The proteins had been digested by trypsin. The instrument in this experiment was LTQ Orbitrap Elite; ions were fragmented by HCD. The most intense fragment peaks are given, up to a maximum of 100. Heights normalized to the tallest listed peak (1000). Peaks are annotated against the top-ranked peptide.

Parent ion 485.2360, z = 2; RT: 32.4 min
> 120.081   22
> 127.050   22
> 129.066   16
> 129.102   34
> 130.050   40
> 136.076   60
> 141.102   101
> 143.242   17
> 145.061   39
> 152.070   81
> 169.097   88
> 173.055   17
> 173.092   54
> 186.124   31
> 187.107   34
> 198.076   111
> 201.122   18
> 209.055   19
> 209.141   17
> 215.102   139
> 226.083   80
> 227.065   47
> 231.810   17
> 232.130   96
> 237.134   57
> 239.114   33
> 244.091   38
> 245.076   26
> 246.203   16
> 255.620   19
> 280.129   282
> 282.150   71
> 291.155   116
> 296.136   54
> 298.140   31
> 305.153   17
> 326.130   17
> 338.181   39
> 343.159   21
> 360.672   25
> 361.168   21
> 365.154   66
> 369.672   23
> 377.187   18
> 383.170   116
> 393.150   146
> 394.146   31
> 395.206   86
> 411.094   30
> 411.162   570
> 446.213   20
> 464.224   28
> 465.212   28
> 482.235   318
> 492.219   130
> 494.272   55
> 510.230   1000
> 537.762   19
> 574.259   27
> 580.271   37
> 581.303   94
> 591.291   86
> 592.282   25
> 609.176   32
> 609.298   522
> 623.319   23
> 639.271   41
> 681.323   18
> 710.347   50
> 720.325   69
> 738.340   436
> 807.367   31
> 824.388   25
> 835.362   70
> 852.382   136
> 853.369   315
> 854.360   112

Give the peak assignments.
232.130 y2 | 361.168 y3 | 173.055 b2 | 411.162 b4 | 510.230 b5 | 255.620 b5^2 | 609.298 b6 | 305.153 b6^2 | 738.340 b7 | 369.672 b7^2 | 852.382 b8 | 215.102 y2-NH3 | 343.159 y3-H2O | 393.150 b4-H2O | 492.219 b5-H2O | 591.291 b6-H2O | 720.325 b7-H2O | 360.672 b7-H2O^2 | 835.362 b8-NH3 | 145.061 a2 | 383.170 a4 | 482.235 a5 | 581.303 a6 | 710.347 a7 | 824.388 a8 | 209.141 int HV-CO | 226.083 int EN-H2O | 237.134 int HV | 239.114 int TH | 244.091 int EN | 296.136 int GTH | 338.181 int THV

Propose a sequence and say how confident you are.
DGTHVVENV
Estimated probability: 0.99
Runners-up: none

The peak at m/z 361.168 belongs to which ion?
The annotation at m/z 361.168 is y3, which stands for the last 3 residues (ENV), charge 1+.